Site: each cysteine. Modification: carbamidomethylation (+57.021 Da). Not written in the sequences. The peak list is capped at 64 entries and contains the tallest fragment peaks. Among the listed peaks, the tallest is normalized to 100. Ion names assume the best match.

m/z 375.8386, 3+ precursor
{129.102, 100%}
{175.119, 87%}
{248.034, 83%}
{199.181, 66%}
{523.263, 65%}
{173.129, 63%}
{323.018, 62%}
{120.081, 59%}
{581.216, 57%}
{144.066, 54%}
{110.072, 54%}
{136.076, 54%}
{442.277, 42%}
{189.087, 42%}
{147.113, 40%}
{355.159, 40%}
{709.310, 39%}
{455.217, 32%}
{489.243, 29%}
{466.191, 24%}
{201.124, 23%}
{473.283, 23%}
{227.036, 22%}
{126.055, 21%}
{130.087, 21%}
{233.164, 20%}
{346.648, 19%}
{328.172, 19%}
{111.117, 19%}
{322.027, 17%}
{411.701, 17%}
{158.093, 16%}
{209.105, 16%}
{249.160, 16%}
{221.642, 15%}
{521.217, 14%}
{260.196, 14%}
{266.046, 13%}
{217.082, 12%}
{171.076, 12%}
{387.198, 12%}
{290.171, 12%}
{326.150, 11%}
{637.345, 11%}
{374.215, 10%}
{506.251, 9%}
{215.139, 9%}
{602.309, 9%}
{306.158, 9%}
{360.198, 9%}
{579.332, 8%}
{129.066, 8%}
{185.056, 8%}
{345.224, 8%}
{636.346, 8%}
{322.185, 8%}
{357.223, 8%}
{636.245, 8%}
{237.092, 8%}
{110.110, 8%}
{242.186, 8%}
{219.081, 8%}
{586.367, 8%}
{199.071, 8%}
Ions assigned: y1 (175.119), y2 (306.158), y3 (466.191), y4 (581.216), y5 (709.310), y5++ (355.159), y6++ (411.701), y7++ (455.217), b2 (217.082), y1-NH3 (158.093), y5-NH3++ (346.648), b2-H2O (199.071), a2 (189.087)
Putative IDs:
- DTSLKDCMR | 99%
Chemical formula: C43H76N14O17S2
Precursor error: -1.3 ppm
Protein: DNA mismatch repair protein Msh6 (Msh6, P54276)
Protein positions: 1023-1031
Neutral mass: 1124.494 Da

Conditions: The origin of the sample is Mus musculus. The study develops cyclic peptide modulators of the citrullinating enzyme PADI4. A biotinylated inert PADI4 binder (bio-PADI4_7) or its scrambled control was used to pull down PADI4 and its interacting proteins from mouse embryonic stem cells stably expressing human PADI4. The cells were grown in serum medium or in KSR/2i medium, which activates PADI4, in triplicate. Experimental condition: strain: E14 mouse embryonic stem cells; material: cell lysate; genotype: stable expression of human PADI4; extract: cyclic peptide pull-down. The protein sample was treated with trypsin for digestion. Mass spectrometer: Q Exactive. Fragmentation method: HCD.